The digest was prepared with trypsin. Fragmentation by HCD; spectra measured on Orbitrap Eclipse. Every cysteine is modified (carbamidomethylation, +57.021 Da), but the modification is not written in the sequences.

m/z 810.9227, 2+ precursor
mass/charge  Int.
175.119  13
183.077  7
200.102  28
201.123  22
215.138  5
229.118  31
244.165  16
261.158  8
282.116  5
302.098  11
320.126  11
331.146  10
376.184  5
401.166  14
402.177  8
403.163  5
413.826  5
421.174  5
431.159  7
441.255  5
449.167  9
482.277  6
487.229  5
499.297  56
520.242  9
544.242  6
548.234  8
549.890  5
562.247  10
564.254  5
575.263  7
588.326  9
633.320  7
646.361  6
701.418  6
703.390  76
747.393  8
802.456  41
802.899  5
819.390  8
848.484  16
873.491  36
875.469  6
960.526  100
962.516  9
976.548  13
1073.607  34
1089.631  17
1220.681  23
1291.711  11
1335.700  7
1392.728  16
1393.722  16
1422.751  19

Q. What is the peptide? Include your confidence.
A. VEGDFLSAVGFPLNR
Posterior probability: 0.99

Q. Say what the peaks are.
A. 960.526 y9, 703.390 y6, 499.297 y4, 802.456 y7, 873.491 y8, 1073.607 y10, 229.118 b2, 1220.681 y11, 201.123 a2, 1393.722 y13 iso1, 1392.728 y13, 401.166 b4, 175.119 y1, 320.126 internal-GDF, 302.098 internal-EGD, 449.167 internal-EGDF, 520.242 a5, 548.234 b5, 261.158 internal-FL, 819.390 b8, 1335.700 y12, 646.361 y5, 482.277 y4-NH3, 376.184 internal-DFL

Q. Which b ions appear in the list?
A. b2, b4, b5 and b8.

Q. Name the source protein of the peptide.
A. N-acetylserotonin O-methyltransferase-like protein (A0A8C2LRH6), residues 192 to 206; it is shared, with other genes numbering 1.

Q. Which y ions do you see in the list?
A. y1, y4, y5, y6, y7, y8, y9, y10, y11, y12 and y13.

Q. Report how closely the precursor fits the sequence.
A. m/z (calc) = 810.9227; error = +0.1 ppm.